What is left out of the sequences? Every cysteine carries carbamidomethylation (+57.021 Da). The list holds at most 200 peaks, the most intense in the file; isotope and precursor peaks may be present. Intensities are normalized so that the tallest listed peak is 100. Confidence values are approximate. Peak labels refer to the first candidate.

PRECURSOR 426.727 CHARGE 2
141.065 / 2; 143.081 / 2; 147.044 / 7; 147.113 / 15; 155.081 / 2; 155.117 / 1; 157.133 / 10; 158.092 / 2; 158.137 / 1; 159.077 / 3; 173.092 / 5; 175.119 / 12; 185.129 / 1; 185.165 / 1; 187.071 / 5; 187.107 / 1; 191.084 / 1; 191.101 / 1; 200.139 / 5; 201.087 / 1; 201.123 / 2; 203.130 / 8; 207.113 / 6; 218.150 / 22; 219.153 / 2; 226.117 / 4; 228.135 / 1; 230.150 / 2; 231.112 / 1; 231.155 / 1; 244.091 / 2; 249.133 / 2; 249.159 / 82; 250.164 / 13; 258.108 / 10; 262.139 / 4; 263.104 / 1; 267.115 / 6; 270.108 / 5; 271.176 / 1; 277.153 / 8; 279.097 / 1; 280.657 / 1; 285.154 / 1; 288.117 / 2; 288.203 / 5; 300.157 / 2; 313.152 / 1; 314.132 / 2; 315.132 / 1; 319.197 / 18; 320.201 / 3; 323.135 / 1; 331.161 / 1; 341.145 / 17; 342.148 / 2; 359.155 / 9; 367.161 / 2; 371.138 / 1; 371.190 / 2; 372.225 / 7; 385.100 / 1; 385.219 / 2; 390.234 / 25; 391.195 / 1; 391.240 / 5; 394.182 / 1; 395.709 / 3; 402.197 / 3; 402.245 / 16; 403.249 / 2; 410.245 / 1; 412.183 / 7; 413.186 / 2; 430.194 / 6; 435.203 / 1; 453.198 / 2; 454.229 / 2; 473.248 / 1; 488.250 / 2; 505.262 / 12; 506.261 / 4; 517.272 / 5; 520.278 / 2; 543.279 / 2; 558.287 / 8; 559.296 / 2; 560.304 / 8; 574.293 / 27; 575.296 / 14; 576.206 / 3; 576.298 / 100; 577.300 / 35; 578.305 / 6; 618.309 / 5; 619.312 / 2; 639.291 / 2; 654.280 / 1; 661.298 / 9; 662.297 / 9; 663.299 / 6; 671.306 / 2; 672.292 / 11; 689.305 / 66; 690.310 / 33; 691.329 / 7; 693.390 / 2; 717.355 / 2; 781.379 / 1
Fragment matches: 147.113 (y1 +K), 218.150 (y2 +A), 319.197 (y3 +T), 390.234 (y4 +A), 505.262 (y5 +D), 576.298 (y6 +A), 277.153 (b2 +YL), 200.139 (y2-H2O), 201.123 (y2-NH3), 372.225 (y4-H2O), 187.107 (y4-NH3++), 558.287 (y6-H2O), 249.159 (a2), 155.081 (internal AT-H2O), 157.133 (internal LA-CO), 159.077 (internal AD-CO), 173.092 (internal AT), 185.129 (internal LA), 187.071 (internal AD), 258.108 (internal ADA), 270.108 (internal DAT-H2O), 288.117 (internal DAT), 300.157 (internal LAD), 359.155 (internal ADAT), 371.190 (internal LADA), 158.137 (internal LA-CO M+1), 219.153 (y2 M+1), 250.164 (a2 M+1), 320.201 (y3 M+1), 391.240 (y4 M+1), 506.261 (y5 M+1), 559.296 (y6-H2O M+1), 577.300 (y6 M+1), 578.305 (y6 M+2)
Peptide call: YLADATAK
P(correct): 0.99
Other contenders: none found
Modified residues: none
Elemental formula: C38H61N9O13
Monoisotopic mass: 851.4389 Da
Intensity explained: 53%
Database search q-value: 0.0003
Source protein: Tryptophan 2,3-dioxygenase (kynA, Q6MM37)
Measured neutral mass: 851.439 Da
Order not shown by the fragments: Y1-L2

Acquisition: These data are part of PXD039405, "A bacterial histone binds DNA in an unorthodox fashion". The sample: organism: Bdellovibrio bacteriovorus; material: cells; extract: whole cell extract; method: Q Exactive, HCD, 120 min gradient. The protease used was trypsin. The method of fragmentation was HCD.